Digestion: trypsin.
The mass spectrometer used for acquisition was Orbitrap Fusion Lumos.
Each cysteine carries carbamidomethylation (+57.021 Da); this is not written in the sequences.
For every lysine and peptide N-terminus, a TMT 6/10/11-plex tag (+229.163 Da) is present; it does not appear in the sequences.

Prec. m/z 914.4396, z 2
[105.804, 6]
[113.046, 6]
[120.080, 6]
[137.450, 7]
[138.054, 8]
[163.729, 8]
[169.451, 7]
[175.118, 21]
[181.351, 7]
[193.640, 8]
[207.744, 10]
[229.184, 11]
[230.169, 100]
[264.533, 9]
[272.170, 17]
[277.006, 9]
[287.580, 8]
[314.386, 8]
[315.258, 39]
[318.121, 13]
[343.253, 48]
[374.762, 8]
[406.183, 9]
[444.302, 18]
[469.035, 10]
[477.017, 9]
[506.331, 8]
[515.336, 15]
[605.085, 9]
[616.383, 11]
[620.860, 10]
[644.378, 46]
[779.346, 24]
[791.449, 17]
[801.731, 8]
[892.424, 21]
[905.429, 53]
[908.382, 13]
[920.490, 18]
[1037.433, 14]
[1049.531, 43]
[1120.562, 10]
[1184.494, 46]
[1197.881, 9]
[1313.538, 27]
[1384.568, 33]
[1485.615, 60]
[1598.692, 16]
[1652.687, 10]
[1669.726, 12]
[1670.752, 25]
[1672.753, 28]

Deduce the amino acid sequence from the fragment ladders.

A precursor at m/z 914.4396 with charge 2+ means a neutral mass of 1826.865 Da.

y series, C-terminal residue first, counted from water plus a proton (19.018):
y1 175.118: +156.100 = R
y3 406.183: +231.065 = possibly A + C(+57.02)
y 779.346: +373.163 = an unassigned stretch
y 908.382: +129.036 = E
y 1037.433: +129.051 = E
y 1184.494: +147.061 = F
y 1313.538: +129.044 = E
y 1384.568: +71.030 = A
y 1485.615: +101.047 = T
Taking the last y ion from MH+ leaves 342.26 = L/I with the terminal +229.16

The b ions, taken from the N-terminus, build up from a proton (1.007):
b1 343.253: +342.246 = L/I with the terminal +229.16
b2 444.302: +101.049 = T
b3 515.336: +71.034 = A
b4 644.378: +129.042 = E
b5 791.449: +147.071 = F
b6 920.490: +129.041 = E
b7 1049.531: +129.041 = E
b8 1120.562: +71.031 = A

Between the cleavages of b 1120.562 and y 406.183, by the precursor mass: 302.13 = an unassigned stretch

Sequence with mass gaps: LTAEFEEA<302.13><231.065>R. Any L could be I.

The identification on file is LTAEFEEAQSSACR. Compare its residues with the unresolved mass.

- QSS: calculated 302.123, observed 302.13
- AC(cam): calculated 231.068, observed 231.065
Total: 1826.867 Da calculated, 1826.865 Da from the precursor.

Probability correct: 99%
Fragment assignments:
  230.169 whole tag
  1485.615 y13
  905.429 precursor-H2O²⁺
  343.253 b1
  1184.494 y10
  644.378 b4
  1049.531 b7
  315.258 a1
  1384.568 y12
  1313.538 y11
  779.346 y7
  175.118 y1
  444.302 b2
  920.490 b6
  791.449 b5
  515.336 b3
  1037.433 y9
  908.382 y8
  318.121 y2-NH3
  616.383 a4
  1120.562 b8
  406.183 y3
  120.080 imm F